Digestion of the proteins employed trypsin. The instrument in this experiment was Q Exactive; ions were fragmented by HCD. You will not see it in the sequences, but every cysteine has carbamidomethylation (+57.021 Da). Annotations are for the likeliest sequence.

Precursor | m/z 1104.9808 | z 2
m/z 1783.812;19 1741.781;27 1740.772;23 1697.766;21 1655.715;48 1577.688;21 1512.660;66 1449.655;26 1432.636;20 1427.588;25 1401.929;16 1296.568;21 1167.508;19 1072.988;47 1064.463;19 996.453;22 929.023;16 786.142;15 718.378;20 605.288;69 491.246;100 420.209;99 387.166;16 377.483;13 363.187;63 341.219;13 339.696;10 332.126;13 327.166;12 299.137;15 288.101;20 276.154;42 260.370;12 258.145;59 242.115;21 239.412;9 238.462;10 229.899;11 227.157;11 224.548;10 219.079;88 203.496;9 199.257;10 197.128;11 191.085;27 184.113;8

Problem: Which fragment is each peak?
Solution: 276.154 [y2], 363.187 [y3], 420.209 [y4], 491.246 [y5], 605.288 [y6], 718.378 [y7], 1449.655 [y13], 1740.772 [y15], 219.079 [b2], 258.145 [y2-H2O], 1432.636 [y13-NH3], 242.115 [b3-CH4SO], 288.101 [b3-H2O], 1167.508 [b10-CH4SO], 1427.588 [b12-CH4SO], 191.085 [a2], 1741.781 [y15 M+1]

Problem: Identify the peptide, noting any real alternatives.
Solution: {"M[Oxidation]ASYYQAERDEMLNAGSEK": "confident, 99%"}

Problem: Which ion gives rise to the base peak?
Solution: m/z 491.246, ion y5, the last 5 residues (AGSEK), charge 1+.

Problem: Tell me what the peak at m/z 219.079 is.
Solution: m/z 219.079 is b2: the first 2 residues (MA), charge 1+.

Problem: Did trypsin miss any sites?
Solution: 1, after R9.